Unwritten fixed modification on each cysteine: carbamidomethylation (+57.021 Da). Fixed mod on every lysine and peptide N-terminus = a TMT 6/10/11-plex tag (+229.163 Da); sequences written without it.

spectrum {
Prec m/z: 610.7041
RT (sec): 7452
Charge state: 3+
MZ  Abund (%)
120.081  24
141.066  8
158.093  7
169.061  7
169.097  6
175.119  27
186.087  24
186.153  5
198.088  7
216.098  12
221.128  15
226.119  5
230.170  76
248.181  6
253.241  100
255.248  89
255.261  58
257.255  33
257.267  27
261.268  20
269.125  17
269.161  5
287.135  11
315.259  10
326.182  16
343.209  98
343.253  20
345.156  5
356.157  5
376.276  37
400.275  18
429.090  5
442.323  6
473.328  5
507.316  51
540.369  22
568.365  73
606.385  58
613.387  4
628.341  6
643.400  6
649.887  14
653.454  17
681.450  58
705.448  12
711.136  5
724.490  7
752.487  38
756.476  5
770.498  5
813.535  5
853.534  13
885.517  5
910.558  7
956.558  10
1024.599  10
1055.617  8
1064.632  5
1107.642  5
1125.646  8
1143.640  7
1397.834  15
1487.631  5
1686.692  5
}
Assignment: LGPALATGNTVVMK, 0.99
PTMs: only the fixed ones
Chemical formula: C76[13C]8H146N18[15N]2O22S
Error: +3.0 ppm
Cleavages seen: 12 of 13
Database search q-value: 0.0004
Species: Cyprinodon variegatus
Order taken from the database: P3-A4
Explained peaks:
226.119: internal GPA
230.170: cleaved tag
315.259: a1
343.253: b1
376.276: y1
400.275: b2
507.316: y2
540.369: a4
568.365: b4
606.385: y3
653.454: a5
681.450: b5
705.448: y4
724.490: a6
752.487: b6
853.534: b7
910.558: b8
1024.599: b9
1107.642: b10-H2O
1125.646: b10

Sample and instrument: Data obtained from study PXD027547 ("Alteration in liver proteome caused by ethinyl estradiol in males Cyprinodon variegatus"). Species of origin: Cyprinodon variegatus. Protein digestion was performed with trypsin. Acquisition instrument: LTQ Orbitrap Elite.